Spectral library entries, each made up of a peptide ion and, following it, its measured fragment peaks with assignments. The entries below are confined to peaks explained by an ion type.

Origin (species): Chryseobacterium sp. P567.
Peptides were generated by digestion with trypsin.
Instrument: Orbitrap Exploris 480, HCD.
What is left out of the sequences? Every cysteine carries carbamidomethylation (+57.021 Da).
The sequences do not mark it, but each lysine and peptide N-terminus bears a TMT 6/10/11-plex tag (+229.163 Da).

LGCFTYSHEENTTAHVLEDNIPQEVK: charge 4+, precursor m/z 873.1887
110.071:55(imm H) 120.081:3(imm F) 136.076:7(imm Y) 198.124:4(int(PQ-CO)) 226.119:13(int(PQ)) 230.170:11(cleaved tag) 355.161:7(int(PQE)) 357.721:4(y4-H2O++)
376.276:27(y1) 406.740:7(y5-NH3++) 415.253:29(y5++) 472.204:3(int(LEDN)) 475.344:21(y2) 560.306:3(b3) 586.375:3(y3-H2O) 589.286:3(b8-H2O++)
598.292:4(b8++) 604.386:28(y3) 659.970:21(b15+++) 662.813:8(b9++) 692.993:12(b16+++) 707.373:4(b4) 715.418:5(y4-NH3) 727.334:7(b10++)
730.687:4(b17+++) 732.445:13(y4) 773.701:5(b18+++) 784.354:7(b11++) 808.421:7(b5) 812.043:16(b19+++) 825.874:5(b12-H2O++) 829.496:100(y5)
834.880:4(b12++) 835.383:8(b12++ 13C) 850.057:12(b20+++) 876.396:9(b13-H2O++) 885.403:5(b13++) 911.916:19(b14-H2O++) 920.921:16(b14++) 971.486:6(b6)
980.944:3(b15-NH3++) 989.450:16(b15++) 1038.985:8(b16++) 1040.502:4(b7-H2O) 1058.516:10(b7) 1095.524:4(b17++) 1217.563:5(b19++) 1266.081:3(b20-NH3++)
1274.583:11(b20++)
Conf.: 99%